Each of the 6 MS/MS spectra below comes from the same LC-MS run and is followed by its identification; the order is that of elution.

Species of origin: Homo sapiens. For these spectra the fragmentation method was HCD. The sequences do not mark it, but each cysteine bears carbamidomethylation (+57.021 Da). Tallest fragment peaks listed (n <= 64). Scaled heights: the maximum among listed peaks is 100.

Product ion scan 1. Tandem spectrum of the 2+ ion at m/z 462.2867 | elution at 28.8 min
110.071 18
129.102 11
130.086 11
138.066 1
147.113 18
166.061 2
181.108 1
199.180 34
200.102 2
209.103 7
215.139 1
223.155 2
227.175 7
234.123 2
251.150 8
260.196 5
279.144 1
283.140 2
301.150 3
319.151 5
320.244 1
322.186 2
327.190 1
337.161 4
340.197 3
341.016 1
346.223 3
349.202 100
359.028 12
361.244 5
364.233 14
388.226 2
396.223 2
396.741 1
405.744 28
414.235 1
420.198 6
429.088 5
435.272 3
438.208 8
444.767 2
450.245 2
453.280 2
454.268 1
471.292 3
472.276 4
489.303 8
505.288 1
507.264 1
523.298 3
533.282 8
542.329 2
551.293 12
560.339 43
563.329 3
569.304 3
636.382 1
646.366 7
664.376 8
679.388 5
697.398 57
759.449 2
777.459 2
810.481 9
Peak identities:
147.113  y1
260.196  y2
361.244  y3
489.303  y4
560.339  y5
697.398  y6
349.202  y6(2+)
810.481  y7
405.744  y7(2+)
227.175  b2
364.233  b3
435.272  b4
563.329  b5
664.376  b6
777.459  b7
129.102  y1-H2O
130.086  y1-NH3
471.292  y4-H2O
472.276  y4-NH3
542.329  y5-H2O
679.388  y6-H2O
340.197  y6-H2O(2+)
396.741  y7-H2O(2+)
346.223  b3-H2O
646.366  b6-H2O
759.449  b7-H2O
199.180  a2
636.382  a6
453.280  parent-H2O(2+)
181.108  HA-CO internal
200.102  AQ internal
209.103  HA internal
215.139  TL internal
223.155  LH-CO internal
251.150  LH internal
283.140  AQT-H2O internal
301.150  AQT internal
322.186  LHA internal
337.161  HAQ internal
414.235  AQTL internal
438.208  HAQT internal
450.245  LHAQ internal
110.071  immonium H
Interpretation: ILHAQTLK (prob. 0.99)
Modified residues: none; Calculated mass: 922.5600 Da; Precursor mass error: -1.2 ppm; Protein: Ras-specific guanine nucleotide-releasing factor RalGPS2 (RALGPS2, Q86X27); Residues the ladder does not order: none

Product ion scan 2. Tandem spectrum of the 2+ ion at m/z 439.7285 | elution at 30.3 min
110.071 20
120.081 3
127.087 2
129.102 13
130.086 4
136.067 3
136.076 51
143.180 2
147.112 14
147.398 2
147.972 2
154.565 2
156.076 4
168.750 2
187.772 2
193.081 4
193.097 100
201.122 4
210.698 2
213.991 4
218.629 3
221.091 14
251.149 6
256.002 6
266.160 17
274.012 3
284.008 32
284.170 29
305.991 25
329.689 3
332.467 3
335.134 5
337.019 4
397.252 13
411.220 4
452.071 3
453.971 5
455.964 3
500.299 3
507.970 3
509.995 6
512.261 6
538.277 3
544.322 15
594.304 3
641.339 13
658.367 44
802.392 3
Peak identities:
147.112  y1
284.170  y2
397.252  y3
544.322  y4
658.367  y5
329.689  y5(2+)
411.220  y6(2+)
221.091  b2
335.134  b3
129.102  y1-H2O
130.086  y1-NH3
266.160  y2-H2O
641.339  y5-NH3
193.097  a2
251.149  IH internal
512.261  NFIH internal
110.071  immonium H
120.081  immonium F
136.076  immonium Y
Interpretation: GYNFIHK (prob. 0.99)
Modified residues: none; Calculated mass: 877.4446 Da; Precursor mass error: -2.5 ppm; Protein: Ras-specific guanine nucleotide-releasing factor RalGPS2 (RALGPS2, Q86X27); Residues the ladder does not order: none

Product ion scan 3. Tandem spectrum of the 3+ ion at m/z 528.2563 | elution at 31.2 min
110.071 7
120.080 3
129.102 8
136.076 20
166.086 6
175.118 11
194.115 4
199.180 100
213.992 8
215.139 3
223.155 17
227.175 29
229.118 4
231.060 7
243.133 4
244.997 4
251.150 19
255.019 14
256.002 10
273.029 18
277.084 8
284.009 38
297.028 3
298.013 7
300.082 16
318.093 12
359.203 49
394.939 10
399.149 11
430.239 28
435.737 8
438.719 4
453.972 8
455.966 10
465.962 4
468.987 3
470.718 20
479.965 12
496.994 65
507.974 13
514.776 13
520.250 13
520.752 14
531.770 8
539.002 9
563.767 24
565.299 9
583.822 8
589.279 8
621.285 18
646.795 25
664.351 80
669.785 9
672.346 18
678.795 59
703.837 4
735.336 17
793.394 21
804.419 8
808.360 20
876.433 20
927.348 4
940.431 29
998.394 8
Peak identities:
175.118  y1
359.203  y3
430.239  y4
664.351  y6
793.394  y7
940.431  y8
470.718  y8(2+)
520.250  y9(2+)
563.767  y10(2+)
621.285  y11(2+)
678.795  y12(2+)
735.336  y13(2+)
227.175  b2
876.433  y8-CH4SO
438.719  y8-CH4SO(2+)
531.770  y10-CH4SO(2+)
589.279  y11-CH4SO(2+)
646.795  y12-CH4SO(2+)
669.785  y12-H2O(2+)
199.180  a2
229.118  LD internal
231.060  DD internal
277.084  M(ox)E internal
300.082  DDS-H2O internal
318.093  DDS internal
110.071  immonium H
520.752  y9(2+) M+1
Interpretation: LLDDSVM(ox)EPHAPSR (prob. 0.99)
Modified residues: oxidation on M7; Calculated mass: 1581.7457 Da; Precursor mass error: +0.9 ppm; Protein: Ras-specific guanine nucleotide-releasing factor RalGPS2 (RALGPS2, Q86X27); Residues the ladder does not order: P9-H10, P12-S13

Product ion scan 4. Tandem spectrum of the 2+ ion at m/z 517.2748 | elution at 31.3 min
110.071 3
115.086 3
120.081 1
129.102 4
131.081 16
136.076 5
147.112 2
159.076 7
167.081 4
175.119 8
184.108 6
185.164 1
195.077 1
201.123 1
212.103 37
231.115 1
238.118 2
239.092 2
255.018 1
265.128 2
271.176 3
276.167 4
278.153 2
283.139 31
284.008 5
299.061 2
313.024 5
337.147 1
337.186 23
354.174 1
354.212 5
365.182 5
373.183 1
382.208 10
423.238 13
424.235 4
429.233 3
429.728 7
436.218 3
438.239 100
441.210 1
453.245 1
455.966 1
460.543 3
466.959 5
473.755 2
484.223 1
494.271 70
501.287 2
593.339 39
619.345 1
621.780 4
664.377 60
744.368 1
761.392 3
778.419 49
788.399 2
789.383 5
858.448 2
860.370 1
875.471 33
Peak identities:
175.119  y1
276.167  y2
423.238  y3
494.271  y4
593.339  y5
664.377  y6
778.419  y7
875.471  y8
438.239  y8(2+)
473.755  y9(2+)
159.076  b2
441.210  b5
761.392  y7-NH3
858.448  y8-NH3
429.233  y8-H2O(2+)
429.728  y8-NH3(2+)
238.118  b3-H2O
131.081  a2
184.108  PN-CO internal
212.103  PN internal
283.139  APN internal
354.174  APNA internal
382.208  PNAV internal
453.245  PNAVA internal
120.081  immonium F
Interpretation: SAPNAVAFTR (prob. 0.99)
Modified residues: none; Calculated mass: 1032.5352 Da; Precursor mass error: -0.2 ppm; Protein: Ras-specific guanine nucleotide-releasing factor RalGPS2 (RALGPS2, Q86X27); Residues the ladder does not order: none

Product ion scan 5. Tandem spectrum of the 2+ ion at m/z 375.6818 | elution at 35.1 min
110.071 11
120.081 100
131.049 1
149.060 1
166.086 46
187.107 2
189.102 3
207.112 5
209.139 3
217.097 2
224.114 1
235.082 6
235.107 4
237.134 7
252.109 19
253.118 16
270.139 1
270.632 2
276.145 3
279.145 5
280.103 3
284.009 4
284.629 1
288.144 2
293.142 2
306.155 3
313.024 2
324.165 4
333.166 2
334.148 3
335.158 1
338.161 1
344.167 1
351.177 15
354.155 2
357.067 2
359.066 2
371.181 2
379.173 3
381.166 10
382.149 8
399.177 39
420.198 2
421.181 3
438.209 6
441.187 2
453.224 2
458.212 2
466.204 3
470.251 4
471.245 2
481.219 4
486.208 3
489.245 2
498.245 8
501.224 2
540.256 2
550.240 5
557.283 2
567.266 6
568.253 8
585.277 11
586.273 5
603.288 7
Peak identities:
166.086  y1
253.118  y2
489.245  y4
603.288  y5
399.177  b3
498.245  b4
585.277  b5
293.142  b5(2+)
235.107  y2-H2O
381.166  b3-H2O
382.149  b3-NH3
481.219  b4-NH3
567.266  b5-H2O
568.253  b5-NH3
284.629  b5-NH3(2+)
371.181  a3
470.251  a4
557.283  a5
187.107  VS internal
209.139  HV-CO internal
224.114  NH-CO internal
237.134  HV internal
252.109  NH internal
306.155  HVS-H2O internal
324.165  HVS internal
351.177  NHV internal
438.209  NHVS internal
110.071  immonium H
120.081  immonium F
Interpretation: FNHVSF (prob. 0.95)
Modified residues: none; Calculated mass: 749.3497 Da; Precursor mass error: -0.8 ppm; Protein: Ras-specific guanine nucleotide-releasing factor RalGPS2 (RALGPS2, Q86X27); Residues the ladder does not order: none

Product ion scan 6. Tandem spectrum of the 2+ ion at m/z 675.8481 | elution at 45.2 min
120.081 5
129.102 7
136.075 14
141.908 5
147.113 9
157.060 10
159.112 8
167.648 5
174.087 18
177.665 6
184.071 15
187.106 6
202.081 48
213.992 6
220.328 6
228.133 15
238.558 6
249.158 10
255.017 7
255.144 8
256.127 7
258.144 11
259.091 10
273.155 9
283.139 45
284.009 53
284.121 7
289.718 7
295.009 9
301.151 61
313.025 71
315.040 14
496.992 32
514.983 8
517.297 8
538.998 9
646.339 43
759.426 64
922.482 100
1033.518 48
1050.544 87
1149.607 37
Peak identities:
147.113  y1
517.297  y4
646.339  y5
759.426  y6
922.482  y7
1050.544  y8
1149.607  y9
202.081  b2
301.151  b3
129.102  y1-H2O
258.144  y2-NH3
1033.518  y8-NH3
184.071  b2-H2O
283.139  b3-H2O
284.121  b3-NH3
174.087  a2
273.155  a3
159.112  SV-CO internal
187.106  SV internal
228.133  VQ internal
259.091  EE internal
136.075  immonium Y
Interpretation: NSVQYIEELQK (prob. 0.99)
Modified residues: none; Calculated mass: 1349.6827 Da; Precursor mass error: -0.8 ppm; Protein: Ras-specific guanine nucleotide-releasing factor RalGPS2 (RALGPS2, Q86X27); Residues the ladder does not order: N1-S2, E8-Q10